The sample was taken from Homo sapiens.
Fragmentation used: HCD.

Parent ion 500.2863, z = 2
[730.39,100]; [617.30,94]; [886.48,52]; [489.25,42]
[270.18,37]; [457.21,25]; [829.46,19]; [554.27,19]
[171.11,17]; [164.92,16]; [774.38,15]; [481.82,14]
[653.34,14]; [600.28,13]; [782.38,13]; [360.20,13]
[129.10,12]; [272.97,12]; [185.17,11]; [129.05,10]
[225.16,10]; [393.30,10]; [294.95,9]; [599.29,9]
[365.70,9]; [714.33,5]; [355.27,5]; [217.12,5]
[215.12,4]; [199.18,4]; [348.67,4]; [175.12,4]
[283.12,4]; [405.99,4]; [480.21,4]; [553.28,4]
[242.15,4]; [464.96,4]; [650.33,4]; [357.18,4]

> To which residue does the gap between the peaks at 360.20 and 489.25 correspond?
Difference 129.05, in line with glutamate (E) (residue mass 129.04).

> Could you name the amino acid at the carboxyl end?
R (arginine).

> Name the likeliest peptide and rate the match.
LGVLQENAR (high, 99%)

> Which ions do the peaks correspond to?
730.39: y6
617.30: y5
886.48: y8
489.25: y4
270.18: b3
829.46: y7
171.11: b2
600.28: y5-NH3
360.20: y3
599.29: y5-H2O
365.70: y6²⁺
175.12: y1
242.15: int(LQ)
357.18: y6-NH3²⁺

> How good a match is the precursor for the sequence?
Error in ppm: +7.1 (calculated m/z 500.2827).

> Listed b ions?
b2 and b3.